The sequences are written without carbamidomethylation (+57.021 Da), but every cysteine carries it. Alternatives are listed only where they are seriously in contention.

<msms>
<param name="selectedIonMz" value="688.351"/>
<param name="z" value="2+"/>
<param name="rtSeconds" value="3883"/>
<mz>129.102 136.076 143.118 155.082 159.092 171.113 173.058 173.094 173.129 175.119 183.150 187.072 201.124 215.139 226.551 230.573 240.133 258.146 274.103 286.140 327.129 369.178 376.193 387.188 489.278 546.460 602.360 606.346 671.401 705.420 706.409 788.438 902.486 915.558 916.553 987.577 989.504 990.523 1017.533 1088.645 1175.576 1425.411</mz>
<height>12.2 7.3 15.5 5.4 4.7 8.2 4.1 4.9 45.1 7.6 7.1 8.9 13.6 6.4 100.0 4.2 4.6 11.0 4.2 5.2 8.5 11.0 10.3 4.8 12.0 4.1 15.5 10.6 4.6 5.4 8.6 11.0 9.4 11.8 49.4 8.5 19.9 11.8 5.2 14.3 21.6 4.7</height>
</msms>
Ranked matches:
1. SLGESNWLLSNR (confidence 99%)
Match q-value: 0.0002
Order taken from the database: S1-L2, S10-N11
Fragment annotation: 175.119 -> y(1)+, 376.193 -> y(3)+, 489.278 -> y(4)+, 602.360 -> y(5)+, 788.438 -> y(6)+, 902.486 -> y(7)+, 989.504 -> y(8)+, 1175.576 -> y(10)+, 201.124 -> b(2)+, 258.146 -> b(3)+, 387.188 -> b(4)+, 240.133 -> b(3)-H2O+, 369.178 -> b(4)-H2O+, 173.129 -> a(2)+, 274.103 -> int. GES, 159.092 -> Imm-W

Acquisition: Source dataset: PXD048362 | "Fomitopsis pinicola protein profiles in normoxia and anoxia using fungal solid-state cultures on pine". The specimen is from Fomitopsis pinicola. Digestion of the proteins employed trypsin. The experiment used Orbitrap Exploris 480 as its mass spectrometer.